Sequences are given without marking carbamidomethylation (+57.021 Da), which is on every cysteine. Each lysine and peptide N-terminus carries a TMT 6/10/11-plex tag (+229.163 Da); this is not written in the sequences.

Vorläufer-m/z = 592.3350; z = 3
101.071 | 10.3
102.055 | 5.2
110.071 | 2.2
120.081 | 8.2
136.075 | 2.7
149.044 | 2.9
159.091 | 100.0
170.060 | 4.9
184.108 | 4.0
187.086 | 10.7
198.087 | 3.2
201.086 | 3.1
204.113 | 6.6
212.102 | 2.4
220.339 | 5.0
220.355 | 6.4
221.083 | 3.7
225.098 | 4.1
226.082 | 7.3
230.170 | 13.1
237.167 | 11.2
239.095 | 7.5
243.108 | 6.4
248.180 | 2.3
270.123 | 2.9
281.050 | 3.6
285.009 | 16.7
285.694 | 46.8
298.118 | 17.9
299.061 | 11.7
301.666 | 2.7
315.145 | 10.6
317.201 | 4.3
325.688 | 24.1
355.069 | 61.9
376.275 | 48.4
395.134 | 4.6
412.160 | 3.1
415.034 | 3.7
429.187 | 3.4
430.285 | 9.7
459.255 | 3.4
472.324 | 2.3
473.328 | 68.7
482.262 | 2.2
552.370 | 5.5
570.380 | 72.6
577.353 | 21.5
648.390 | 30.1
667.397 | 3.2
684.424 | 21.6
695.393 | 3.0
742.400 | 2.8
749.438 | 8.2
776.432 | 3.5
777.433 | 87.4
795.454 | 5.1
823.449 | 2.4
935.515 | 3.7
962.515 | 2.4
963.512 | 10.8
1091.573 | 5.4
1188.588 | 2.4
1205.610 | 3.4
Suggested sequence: SLFAEWQNPPK [99%]
Modified residues: only the fixed ones; Elemental formula: C78[13C]8H129N17[15N]2O21; Calculated monoisotopic mass: 1773.9820 Da; Precursor error: +0.7 ppm; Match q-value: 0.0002; Residues whose order the peaks leave open: none
Ions assigned: imm(Q) = 101.071, imm(E) = 102.055, imm(F) = 120.081, imm(W) = 159.091, int. NP-28 = 184.108, int. AE = 201.086, int. NP = 212.102, intact tag = 230.170, y(2)^2 = 237.167, int. QN = 243.108, y(3)^2 = 285.694, int. WQ = 315.145, b(1) = 317.201, y(1) = 376.275, int. WQN = 429.187, b(2) = 430.285, y(2) = 473.328, y(3)-18 = 552.370, y(3) = 570.380, b(3) = 577.353, b(4) = 648.390, y(4)-17 = 667.397, y(4) = 684.424, a(5) = 749.438, b(5) = 777.433, y(5)-17 = 795.454, a(6) = 935.515, b(6) = 963.512, b(7) = 1091.573, b(8)-17 = 1188.588, b(8) = 1205.610

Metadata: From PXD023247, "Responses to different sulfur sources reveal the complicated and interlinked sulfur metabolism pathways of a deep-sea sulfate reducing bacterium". The sample was sourced from Oceanidesulfovibrio marinus. Sample details: run type: fraction series; strain: CS1; material: cells. Digestion enzyme: trypsin. Instrument used: Q Exactive Plus. Fragmentation used: HCD.